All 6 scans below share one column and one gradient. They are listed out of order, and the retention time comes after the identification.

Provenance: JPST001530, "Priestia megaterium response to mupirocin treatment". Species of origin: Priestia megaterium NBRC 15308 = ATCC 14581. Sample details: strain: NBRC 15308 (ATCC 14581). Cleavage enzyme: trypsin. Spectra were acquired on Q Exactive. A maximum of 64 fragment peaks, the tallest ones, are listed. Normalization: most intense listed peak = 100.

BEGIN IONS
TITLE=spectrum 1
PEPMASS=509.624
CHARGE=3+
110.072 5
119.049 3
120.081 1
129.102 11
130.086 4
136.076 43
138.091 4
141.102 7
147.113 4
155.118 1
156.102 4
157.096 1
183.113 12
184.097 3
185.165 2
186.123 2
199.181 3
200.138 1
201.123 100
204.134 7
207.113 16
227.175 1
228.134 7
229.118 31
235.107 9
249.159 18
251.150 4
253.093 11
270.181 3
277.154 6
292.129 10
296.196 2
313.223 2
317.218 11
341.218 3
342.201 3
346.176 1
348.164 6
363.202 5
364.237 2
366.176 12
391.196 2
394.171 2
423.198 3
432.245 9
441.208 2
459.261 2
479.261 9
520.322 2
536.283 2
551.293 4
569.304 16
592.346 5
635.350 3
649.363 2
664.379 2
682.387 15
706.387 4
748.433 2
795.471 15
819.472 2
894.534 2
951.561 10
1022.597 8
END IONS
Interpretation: DLLYAGVILHDLGK
Posterior probability: 99%
Fragment ions: y1 at 147.113 | y2 at 204.134 | y3 at 317.218 | y4 at 432.245 | y5 at 569.304 | y6 at 682.387 | y7 at 795.471 | y8 at 894.534 | y9 at 951.561 | y10 at 1022.597 | b2 at 229.118 | b3 at 342.201 | y1-H2O at 129.102 | y1-NH3 at 130.086 | y2-H2O at 186.123 | y5-H2O at 551.293 | y6-H2O at 664.379 | a2 at 201.123 | internal GV at 157.096 | internal LL-CO at 199.181 | internal YA-CO at 207.113 | internal LL at 227.175 | internal AGV at 228.134 | internal YA at 235.107 | internal LY-CO at 249.159 | internal LH at 251.150 | internal HD at 253.093 | internal GVI at 270.181 | internal LY at 277.154 | internal YAG at 292.129 | internal AGVI at 341.218 | internal ILH at 364.237 | internal LHD at 366.176 | internal YAGV at 391.196 | internal HDLG at 423.198 | internal ILHD at 479.261 | immonium H at 110.072 | immonium Y at 136.076
Recorded at 99.1 min

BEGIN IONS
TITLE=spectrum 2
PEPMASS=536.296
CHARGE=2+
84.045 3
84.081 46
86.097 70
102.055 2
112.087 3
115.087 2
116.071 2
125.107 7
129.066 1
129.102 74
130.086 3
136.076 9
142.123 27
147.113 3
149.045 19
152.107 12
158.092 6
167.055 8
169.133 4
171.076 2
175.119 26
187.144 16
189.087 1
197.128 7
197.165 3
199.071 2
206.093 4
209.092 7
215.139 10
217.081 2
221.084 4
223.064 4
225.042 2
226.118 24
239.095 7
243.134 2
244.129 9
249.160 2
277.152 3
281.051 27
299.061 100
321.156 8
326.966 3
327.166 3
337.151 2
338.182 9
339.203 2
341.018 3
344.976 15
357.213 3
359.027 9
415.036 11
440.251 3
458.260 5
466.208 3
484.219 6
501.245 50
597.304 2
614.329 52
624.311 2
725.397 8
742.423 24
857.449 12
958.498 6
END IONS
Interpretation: LTDKIYYR
Posterior probability: 99%
Fragment ions: y1 at 175.119 | y2 at 338.182 | y3 at 501.245 | y4 at 614.329 | y5 at 742.423 | y6 at 857.449 | y7 at 958.498 | b2 at 215.139 | b4 at 458.260 | y1-NH3 at 158.092 | y2-NH3 at 321.156 | y3-NH3 at 484.219 | y4-NH3 at 597.304 | y5-NH3 at 725.397 | b2-H2O at 197.128 | b4-H2O at 440.251 | a2 at 187.144 | internal TD-CO at 189.087 | internal TD-H2O at 199.071 | internal TD at 217.081 | internal DK at 244.129 | internal IY-CO at 249.160 | internal IY at 277.152 | internal DKI at 357.213 | immonium K-NH3 at 84.081 | immonium L/I at 86.097 | immonium R-NH3 at 112.087 | immonium Y at 136.076
Recorded at 22.4 min

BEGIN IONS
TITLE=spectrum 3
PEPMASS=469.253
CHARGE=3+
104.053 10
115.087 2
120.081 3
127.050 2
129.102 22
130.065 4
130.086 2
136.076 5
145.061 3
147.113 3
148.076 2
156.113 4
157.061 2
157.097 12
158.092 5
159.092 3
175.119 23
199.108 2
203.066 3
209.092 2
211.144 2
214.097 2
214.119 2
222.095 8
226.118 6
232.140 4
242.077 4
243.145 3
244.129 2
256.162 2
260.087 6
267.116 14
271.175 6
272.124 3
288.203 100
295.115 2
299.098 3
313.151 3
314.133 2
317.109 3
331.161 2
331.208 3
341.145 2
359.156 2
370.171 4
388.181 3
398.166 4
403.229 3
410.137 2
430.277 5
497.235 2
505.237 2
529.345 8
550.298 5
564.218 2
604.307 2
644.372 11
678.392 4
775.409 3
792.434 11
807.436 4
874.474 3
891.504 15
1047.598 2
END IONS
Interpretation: VGSDGVVNKFDIR
Posterior probability: 99%
Fragment ions: y1 at 175.119 | y2 at 288.203 | y3 at 403.229 | y4 at 550.298 | y5 at 678.392 | y6 at 792.434 | y7 at 891.504 | y9 at 1047.598 | b2 at 157.097 | b3 at 244.129 | b4 at 359.156 | y1-NH3 at 158.092 | y2-NH3 at 271.175 | y6-NH3 at 775.409 | y7-NH3 at 874.474 | b3-H2O at 226.118 | b4-H2O at 341.145 | b5-H2O at 398.166 | b6-H2O at 497.235 | a2 at 129.102 | a4 at 331.161 | internal GS-H2O at 127.050 | internal GS at 145.061 | internal SD at 203.066 | internal VN at 214.119 | internal GSD-H2O at 242.077 | internal NK at 243.145 | internal GSD at 260.087 | internal DGV at 272.124 | internal GSDG at 317.109 | internal NKFD at 505.237 | immonium F at 120.081
Recorded at 40.7 min

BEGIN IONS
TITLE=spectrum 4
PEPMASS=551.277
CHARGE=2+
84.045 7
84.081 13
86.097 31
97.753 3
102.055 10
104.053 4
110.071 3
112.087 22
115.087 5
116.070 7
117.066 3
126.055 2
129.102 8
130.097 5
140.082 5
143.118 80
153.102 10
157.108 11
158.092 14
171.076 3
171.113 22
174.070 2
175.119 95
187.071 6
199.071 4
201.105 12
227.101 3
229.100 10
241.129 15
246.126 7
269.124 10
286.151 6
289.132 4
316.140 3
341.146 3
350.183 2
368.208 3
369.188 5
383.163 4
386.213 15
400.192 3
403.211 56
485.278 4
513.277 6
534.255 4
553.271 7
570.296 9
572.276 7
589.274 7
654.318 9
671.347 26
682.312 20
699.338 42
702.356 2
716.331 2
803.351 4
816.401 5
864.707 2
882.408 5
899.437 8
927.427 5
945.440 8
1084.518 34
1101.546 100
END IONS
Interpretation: RENLGEPMR
Posterior probability: 99%
Fragment ions: y1 at 175.119 | y3 at 403.211 | y5 at 589.274 | y6 at 702.356 | y7 at 816.401 | y8 at 945.440 | b2 at 286.151 | b3 at 400.192 | b4 at 513.277 | b5 at 570.296 | b6 at 699.338 | b8 at 927.427 | y1-H2O at 157.108 | y1-NH3 at 158.092 | y2-NH3 at 289.132 | b2-NH3 at 269.124 | b3-NH3 at 383.163 | b5-NH3 at 553.271 | b6-NH3 at 682.312 | a4 at 485.278 | a6 at 671.347 | a8 at 899.437 | prec at 1101.546 | immonium E-H2O at 84.045 | immonium L/I at 86.097 | immonium E at 102.055 | immonium M at 104.053 | immonium R-NH3 at 112.087
Recorded at 15.8 min

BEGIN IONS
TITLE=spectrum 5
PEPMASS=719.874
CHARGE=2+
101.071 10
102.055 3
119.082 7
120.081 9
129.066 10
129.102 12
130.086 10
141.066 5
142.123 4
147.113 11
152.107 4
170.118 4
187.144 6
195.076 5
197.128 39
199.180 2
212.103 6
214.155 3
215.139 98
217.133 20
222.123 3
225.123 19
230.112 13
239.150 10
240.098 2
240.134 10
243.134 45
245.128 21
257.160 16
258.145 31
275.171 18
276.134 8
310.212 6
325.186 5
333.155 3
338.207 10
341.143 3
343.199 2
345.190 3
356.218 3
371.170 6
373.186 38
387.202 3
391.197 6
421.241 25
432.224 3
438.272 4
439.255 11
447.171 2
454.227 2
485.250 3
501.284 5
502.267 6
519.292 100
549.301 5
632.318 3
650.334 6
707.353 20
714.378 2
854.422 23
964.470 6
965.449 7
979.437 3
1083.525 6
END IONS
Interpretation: ELLTQFGMPFQK
Posterior probability: 99%
Fragment ions: y1 at 147.113 | y2 at 275.171 | y4 at 519.292 | y5 at 650.334 | y6 at 707.353 | y7 at 854.422 | y9 at 1083.525 | b2 at 243.134 | b3 at 356.218 | y1-H2O at 129.102 | y1-NH3 at 130.086 | y2-H2O at 257.160 | y2-NH3 at 258.145 | y4-H2O at 501.284 | y4-NH3 at 502.267 | y8-NH3 at 965.449 | b2-H2O at 225.123 | b3-H2O at 338.207 | b4-H2O at 439.255 | b6-H2O at 714.378 | a1 at 102.055 | a2 at 215.139 | internal TQ-H2O at 212.103 | internal PF-CO at 217.133 | internal TQ at 230.112 | internal PF at 245.128 | internal QF at 276.134 | internal LTQ-H2O at 325.186 | internal QFG at 333.155 | internal LTQ at 343.199 | internal PFQ at 373.186 | immonium Q at 101.071 | immonium F at 120.081
Recorded at 94.2 min

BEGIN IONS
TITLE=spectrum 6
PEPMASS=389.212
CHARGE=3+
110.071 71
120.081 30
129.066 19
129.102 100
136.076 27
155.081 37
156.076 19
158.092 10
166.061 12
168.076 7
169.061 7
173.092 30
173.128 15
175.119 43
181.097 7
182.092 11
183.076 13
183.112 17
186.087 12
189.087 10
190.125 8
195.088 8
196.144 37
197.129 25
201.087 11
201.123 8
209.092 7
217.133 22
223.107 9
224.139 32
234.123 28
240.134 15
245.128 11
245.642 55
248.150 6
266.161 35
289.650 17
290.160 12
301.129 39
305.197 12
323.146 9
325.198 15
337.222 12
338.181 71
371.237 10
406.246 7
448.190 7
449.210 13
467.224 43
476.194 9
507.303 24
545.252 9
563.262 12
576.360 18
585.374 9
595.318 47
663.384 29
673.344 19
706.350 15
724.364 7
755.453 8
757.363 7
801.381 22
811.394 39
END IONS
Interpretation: QLLSEKEYR
Posterior probability: 99%
Fragment ions: y1 at 175.119 | y2 at 338.181 | y3 at 467.224 | y4 at 595.318 | y5 at 724.364 | y6 at 811.394 | y1-NH3 at 158.092 | y3-H2O at 449.210 | y4-NH3^2+ at 289.650 | y5-H2O at 706.350 | b2-H2O at 224.139 | b3-H2O at 337.222 | immonium Y at 136.076
Recorded at 20.7 min